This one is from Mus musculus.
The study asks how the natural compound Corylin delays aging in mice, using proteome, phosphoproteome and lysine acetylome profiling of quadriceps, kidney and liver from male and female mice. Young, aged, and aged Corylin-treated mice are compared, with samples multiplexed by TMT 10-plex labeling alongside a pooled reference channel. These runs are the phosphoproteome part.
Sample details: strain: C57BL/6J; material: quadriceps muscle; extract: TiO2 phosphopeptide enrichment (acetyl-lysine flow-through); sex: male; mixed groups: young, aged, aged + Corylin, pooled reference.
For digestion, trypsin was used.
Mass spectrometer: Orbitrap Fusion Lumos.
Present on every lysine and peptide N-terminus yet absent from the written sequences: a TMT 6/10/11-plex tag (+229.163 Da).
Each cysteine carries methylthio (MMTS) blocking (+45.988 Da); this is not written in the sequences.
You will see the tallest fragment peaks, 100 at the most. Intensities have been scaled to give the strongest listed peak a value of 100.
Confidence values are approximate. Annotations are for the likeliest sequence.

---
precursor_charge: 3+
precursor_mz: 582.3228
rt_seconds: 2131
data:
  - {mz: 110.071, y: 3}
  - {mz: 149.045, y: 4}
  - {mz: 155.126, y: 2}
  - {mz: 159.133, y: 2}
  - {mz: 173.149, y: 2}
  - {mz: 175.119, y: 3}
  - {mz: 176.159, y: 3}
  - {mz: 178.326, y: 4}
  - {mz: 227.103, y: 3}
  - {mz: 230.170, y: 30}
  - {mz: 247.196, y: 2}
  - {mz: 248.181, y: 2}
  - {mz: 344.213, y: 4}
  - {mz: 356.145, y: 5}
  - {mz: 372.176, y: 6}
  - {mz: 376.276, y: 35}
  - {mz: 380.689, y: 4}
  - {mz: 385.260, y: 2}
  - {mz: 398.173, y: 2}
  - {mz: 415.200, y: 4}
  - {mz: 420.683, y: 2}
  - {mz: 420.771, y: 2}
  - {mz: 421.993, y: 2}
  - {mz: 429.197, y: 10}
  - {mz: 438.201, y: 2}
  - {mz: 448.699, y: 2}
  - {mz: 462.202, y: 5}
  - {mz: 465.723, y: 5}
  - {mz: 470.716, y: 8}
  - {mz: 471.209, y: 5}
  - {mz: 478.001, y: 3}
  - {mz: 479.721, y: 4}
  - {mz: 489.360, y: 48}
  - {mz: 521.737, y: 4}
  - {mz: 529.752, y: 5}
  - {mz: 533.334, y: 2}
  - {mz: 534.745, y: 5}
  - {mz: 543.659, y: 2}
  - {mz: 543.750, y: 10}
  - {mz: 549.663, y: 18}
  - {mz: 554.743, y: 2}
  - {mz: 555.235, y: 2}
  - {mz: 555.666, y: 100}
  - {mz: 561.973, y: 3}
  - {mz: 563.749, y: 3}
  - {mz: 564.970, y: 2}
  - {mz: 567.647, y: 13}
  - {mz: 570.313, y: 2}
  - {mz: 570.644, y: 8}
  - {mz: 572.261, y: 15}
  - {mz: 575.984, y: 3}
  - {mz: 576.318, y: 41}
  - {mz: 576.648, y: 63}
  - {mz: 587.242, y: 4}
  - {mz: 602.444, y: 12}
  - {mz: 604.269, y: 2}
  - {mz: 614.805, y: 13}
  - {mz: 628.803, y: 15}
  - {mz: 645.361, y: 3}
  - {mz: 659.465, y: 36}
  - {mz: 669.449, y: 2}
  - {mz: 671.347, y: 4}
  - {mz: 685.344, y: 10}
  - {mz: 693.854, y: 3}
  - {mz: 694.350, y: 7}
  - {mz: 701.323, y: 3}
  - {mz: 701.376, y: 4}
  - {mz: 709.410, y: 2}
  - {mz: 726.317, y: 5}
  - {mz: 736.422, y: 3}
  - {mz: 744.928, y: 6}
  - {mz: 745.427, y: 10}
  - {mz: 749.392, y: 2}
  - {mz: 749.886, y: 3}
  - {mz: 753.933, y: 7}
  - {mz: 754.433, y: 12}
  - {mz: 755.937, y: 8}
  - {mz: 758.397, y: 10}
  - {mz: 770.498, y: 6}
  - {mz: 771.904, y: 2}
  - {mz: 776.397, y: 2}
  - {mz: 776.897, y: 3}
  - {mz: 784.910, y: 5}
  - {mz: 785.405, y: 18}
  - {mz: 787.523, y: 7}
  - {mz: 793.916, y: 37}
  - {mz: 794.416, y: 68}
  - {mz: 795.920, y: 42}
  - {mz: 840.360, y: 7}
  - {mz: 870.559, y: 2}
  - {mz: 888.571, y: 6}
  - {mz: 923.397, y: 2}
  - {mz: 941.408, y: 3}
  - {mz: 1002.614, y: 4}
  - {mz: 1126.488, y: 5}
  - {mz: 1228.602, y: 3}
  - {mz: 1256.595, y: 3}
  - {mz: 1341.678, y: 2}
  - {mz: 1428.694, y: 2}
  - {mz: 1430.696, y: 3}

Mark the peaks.
y(1) at 376.276 | y(2) at 489.360 | y(3) at 602.444 | y(4) at 659.465 | y(5) at 787.523 | y(6) at 888.571 | y(7) at 1002.614 | y(9)++ at 701.376 | b(1) at 344.213 | b(2) at 587.242 | b(3)++ at 372.176 | b(4)++ at 429.197 | b(5)++ at 479.721 | b(6)++ at 543.750 | b(7)++ at 572.261 | b(8) at 1256.595 | b(8)++ at 628.803 | b(9)++ at 685.344 | y(5)-NH3 at 770.498 | y(6)-H2O at 870.559 | b(3)-NH3 at 726.317 | b(4)-NH3 at 840.360 | b(4)-NH3++ at 420.683 | b(5)-NH3 at 941.408 | b(5)-H2O++ at 470.716 | b(5)-NH3++ at 471.209 | b(6)-H2O++ at 534.745 | b(7)-NH3 at 1126.488 | b(7)-NH3++ at 563.749 | a(8) at 1228.602 | precursor-H3PO4+++ at 549.663 | precursor-H2O+++ at 576.318 | precursor-NH3+++ at 576.648 | whole tag at 230.170

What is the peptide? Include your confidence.
NY[+79.9663]RNTQGILK
Probability correct: 99%

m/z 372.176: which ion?
The peak at m/z 372.176 is the ion b(3)++, which here means the first 3 residues (NYR), charge 2+.